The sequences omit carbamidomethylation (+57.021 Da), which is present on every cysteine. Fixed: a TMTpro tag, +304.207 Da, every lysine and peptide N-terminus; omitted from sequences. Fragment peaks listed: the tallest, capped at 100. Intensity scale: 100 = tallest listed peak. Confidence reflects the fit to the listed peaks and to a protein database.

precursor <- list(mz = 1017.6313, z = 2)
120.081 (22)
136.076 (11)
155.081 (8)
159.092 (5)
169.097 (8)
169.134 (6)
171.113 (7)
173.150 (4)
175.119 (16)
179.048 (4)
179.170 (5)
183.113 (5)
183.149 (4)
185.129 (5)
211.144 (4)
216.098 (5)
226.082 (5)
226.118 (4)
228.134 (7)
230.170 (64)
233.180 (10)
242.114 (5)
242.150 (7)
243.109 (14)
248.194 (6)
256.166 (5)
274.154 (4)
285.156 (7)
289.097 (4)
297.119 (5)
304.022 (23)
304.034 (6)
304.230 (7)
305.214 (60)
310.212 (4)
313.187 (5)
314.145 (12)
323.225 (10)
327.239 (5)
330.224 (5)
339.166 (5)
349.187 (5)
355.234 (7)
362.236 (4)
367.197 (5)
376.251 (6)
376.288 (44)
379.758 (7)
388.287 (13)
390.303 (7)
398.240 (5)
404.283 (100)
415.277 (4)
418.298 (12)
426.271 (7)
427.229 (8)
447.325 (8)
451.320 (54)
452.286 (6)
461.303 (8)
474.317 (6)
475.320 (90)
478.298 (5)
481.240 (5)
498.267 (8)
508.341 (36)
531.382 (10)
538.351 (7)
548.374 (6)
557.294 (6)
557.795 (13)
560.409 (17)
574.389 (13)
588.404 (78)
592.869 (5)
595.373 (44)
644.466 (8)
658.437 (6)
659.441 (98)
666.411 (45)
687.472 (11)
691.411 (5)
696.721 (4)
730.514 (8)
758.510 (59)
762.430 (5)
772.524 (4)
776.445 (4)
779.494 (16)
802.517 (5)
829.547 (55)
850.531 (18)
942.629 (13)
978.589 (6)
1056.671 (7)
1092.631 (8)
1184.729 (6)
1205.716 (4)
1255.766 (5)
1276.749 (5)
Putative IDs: {"VAIAVAINQAIASGK": "very high, 99%"}
Calculated mass: 2033.2494 Da; Intensity explained: 66%; Bonds covered: 14 of 14; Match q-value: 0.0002; Source protein: Urocanate hydratase (Uroc1, D3ZIC2); Protein positions: 520-534; Observed mass: 2033.248 Da; Order not fixed by the main ion series: none
Annotated peaks: 171.113 -> int. AV, 185.129 -> int. AI, 216.098 -> int. ASG, 228.134 -> int. IN, 242.150 -> int. AVA, 243.109 -> int. NQ, 256.166 -> int. AIA, 305.214 -> cleaved tag, 313.187 -> int. QAI, 314.145 -> int. NQA, 355.234 -> int. AIAV, 376.288 -> a1, 398.240 -> int. VAIN, 404.283 -> b1, 427.229 -> int. AINQ, 447.325 -> a2, 451.320 -> y1, 475.320 -> b2, 508.341 -> y2, 560.409 -> a3, 588.404 -> b3, 595.373 -> y3, 659.441 -> b4, 666.411 -> y4, 730.514 -> a5, 758.510 -> b5, 779.494 -> y5, 829.547 -> b6, 850.531 -> y6, 942.629 -> b7, 978.589 -> y7, 1056.671 -> b8, 1092.631 -> y8, 1184.729 -> b9, 1205.716 -> y9, 1255.766 -> b10, 1276.749 -> y10

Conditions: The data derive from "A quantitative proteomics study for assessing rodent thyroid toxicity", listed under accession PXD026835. The origin of the sample is Rattus norvegicus. The sample: strain: Wistar (RjHan:WI), male; material: liver; fraction: 1. Cleaved with trypsin. Peptides were fragmented with HCD and the spectra were recorded on Q Exactive HF.